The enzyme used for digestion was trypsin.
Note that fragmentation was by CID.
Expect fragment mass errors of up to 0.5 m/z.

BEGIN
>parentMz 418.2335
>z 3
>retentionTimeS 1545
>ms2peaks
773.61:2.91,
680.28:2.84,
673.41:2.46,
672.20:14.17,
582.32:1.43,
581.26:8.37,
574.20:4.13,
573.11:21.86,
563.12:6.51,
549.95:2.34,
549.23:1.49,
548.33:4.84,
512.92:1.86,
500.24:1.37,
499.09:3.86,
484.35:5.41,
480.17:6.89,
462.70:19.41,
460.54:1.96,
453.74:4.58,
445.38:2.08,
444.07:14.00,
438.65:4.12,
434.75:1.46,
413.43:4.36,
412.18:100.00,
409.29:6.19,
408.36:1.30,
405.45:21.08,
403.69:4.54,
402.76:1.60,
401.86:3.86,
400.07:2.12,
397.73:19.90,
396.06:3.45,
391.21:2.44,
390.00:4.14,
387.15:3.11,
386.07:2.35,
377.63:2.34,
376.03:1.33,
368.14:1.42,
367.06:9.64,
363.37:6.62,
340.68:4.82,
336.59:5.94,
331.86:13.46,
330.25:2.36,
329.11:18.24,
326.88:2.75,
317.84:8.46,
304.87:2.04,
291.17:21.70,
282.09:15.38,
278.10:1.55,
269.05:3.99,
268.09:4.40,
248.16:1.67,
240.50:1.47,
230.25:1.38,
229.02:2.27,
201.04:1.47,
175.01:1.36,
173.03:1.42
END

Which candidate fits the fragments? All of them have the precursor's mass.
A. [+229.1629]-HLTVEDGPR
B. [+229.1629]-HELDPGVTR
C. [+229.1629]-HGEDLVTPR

[+229.1629]-HLTVEDGPR (A).

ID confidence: high
Peak annotations: b3++ (291.17); y3+ (329.11); b4-H2O++ (331.86); y6++ (336.59); b4++ (340.68); b1+ (367.06); b1+ 13C (368.14); y7++ (387.15); b5++ (405.45); parent-H2O+++ (412.18); y4+ (444.07); b6++ (462.70); b2+ (480.17); y5+ (573.11); y5+ 13C (574.20); b3+ (581.26); b3+ 13C (582.32); y6+ (672.20); b4+ (680.28)